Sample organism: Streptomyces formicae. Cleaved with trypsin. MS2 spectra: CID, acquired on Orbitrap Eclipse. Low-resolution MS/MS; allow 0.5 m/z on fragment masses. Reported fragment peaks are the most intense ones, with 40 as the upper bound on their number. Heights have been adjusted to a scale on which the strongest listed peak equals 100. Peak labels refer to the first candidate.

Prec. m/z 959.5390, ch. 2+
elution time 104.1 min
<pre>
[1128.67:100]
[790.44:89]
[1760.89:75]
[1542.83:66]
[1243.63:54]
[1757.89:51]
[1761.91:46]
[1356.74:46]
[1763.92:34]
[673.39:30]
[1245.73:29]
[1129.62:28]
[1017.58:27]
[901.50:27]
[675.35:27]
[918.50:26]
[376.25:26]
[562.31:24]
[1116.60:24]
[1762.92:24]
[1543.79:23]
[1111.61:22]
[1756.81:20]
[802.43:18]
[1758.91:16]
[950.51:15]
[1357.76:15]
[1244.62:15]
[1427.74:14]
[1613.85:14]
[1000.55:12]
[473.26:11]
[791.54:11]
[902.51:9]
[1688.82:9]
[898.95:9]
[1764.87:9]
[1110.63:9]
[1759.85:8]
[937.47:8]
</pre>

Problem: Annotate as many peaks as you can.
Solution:
- 473.26: y5
- 673.39: y7
- 802.43: y8
- 1128.67: y11
- 1243.63: y12
- 1356.74: y13
- 1542.83: y14
- 376.25: b1
- 562.31: b2
- 675.35: b3
- 790.44: b4
- 918.50: b5
- 1017.58: b6
- 1116.60: b7
- 1245.73: b8
- 1110.63: y11-H2O
- 1111.61: y11-NH3
- 1427.74: b10-H2O
- 901.50: y9 or b5-NH3
- 1000.55: y10 or b6-NH3
- 950.51: precursor-H2O^2
- 791.54: b4 13C
- 1129.62: y11 13C
- 1244.62: y12 13C
- 1357.76: y13 13C
- 1543.79: y14 13C

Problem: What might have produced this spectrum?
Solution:
- (tmtpro)-AWLDQVVETVGLAGR (confidence 0.99)

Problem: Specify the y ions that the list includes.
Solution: y5, y7, y8, y11, y12, y13 and y14.